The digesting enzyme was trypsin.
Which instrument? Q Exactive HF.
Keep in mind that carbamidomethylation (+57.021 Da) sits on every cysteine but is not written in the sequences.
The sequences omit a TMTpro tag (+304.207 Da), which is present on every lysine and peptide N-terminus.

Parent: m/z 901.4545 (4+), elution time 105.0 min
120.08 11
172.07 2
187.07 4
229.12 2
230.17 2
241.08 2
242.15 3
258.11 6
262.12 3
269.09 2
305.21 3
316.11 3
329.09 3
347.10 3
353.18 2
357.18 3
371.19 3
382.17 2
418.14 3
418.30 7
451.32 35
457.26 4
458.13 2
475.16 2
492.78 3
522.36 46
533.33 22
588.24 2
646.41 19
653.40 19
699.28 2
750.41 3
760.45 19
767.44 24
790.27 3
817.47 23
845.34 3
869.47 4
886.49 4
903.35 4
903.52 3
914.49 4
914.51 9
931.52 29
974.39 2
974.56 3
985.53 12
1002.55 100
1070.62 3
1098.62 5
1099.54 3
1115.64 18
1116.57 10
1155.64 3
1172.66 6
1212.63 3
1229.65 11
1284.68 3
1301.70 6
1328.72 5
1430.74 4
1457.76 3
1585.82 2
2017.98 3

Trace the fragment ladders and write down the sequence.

Neutral mass 3601.789 Da (precursor m/z 901.4545, 4+).

With water plus a proton (19.018) as the starting point, the y ladder from the C-terminus reads:
y1 451.32: +432.30 = K(+304.21)
y2 522.36: +71.04 = A
y3 653.40: +131.04 = M
y4 767.44: +114.04 = N
y5 914.51: +147.07 = F
y7 1116.57: +202.06 = maybe A + M, or D + S; order not shown
y8 1229.65: +113.08 = L/I
y9 1328.72: +99.07 = V
y10 1457.76: +129.04 = E
y11 1585.82: +128.06 = Q
Whole peptide (MH+) minus the last y ion: 2016.98 = an open gap

Here is the b series, read from the N-terminus and starting from a proton (1.007):
b1 418.30: +417.29 = L/I with the terminal +304.21
b2 533.33: +115.03 = D
b3 646.41: +113.08 = L/I
b4 760.45: +114.04 = N
b5 817.47: +57.02 = G
b6 931.52: +114.05 = N
b7 1002.55: +71.03 = A
b8 1115.64: +113.09 = L/I
b9 1172.66: +57.02 = G
b10 1301.70: +129.04 = E
b11 1430.74: +129.04 = E
b(n) 2017.98: +587.24 = an open gap

From these steps alone: LDLNGNALGEE<gap 587.24>QEVL<gap 202.06>FNMAK. Read L as L or I.

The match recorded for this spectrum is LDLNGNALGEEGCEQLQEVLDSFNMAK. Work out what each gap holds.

587.24 Da is GC[Carbamidomethyl]EQL, whose residues add up to 587.237.
202.06 Da is DS, whose residues add up to 202.059.
Calculated mass 3601.789 Da; observed 3601.789 Da.

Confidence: firm
What each peak is: 120.08 -> F immonium | 172.07 -> internal-NG | 187.07 -> internal-GE | 229.12 -> internal-DL | 242.15 -> internal-QL | 258.11 -> internal-EQ | 262.12 -> internal-FN | 305.21 -> intact tag | 316.11 -> internal-GEE | 329.09 -> internal-EGC-H2O | 347.10 -> internal-EGC | 353.18 -> internal-EQL-H2O | 357.18 -> internal-QEV | 371.19 -> internal-EQL | 418.14 -> internal-CEQ | 418.30 -> b1 | 451.32 -> y1 | 475.16 -> internal-GCEQ | 522.36 -> y2 | 533.33 -> b2 | 646.41 -> b3 | 653.40 -> y3 | 750.41 -> y4-NH3 | 760.45 -> b4 | 767.44 -> y4 | 817.47 -> b5 | 903.52 -> a6 | 914.49 -> b6-NH3 | 914.51 -> y5 | 931.52 -> b6 | 974.56 -> a7 | 985.53 -> b7-NH3 | 1002.55 -> b7 | 1098.62 -> b8-NH3 | 1099.54 -> y7-NH3 | 1115.64 -> b8 | 1116.57 -> y7 | 1155.64 -> b9-NH3 | 1172.66 -> b9 | 1212.63 -> y8-NH3 | 1229.65 -> y8 | 1284.68 -> b10-NH3 | 1301.70 -> b10 | 1328.72 -> y9 | 1430.74 -> b11 | 1457.76 -> y10 | 1585.82 -> y11 | 2017.98 -> b16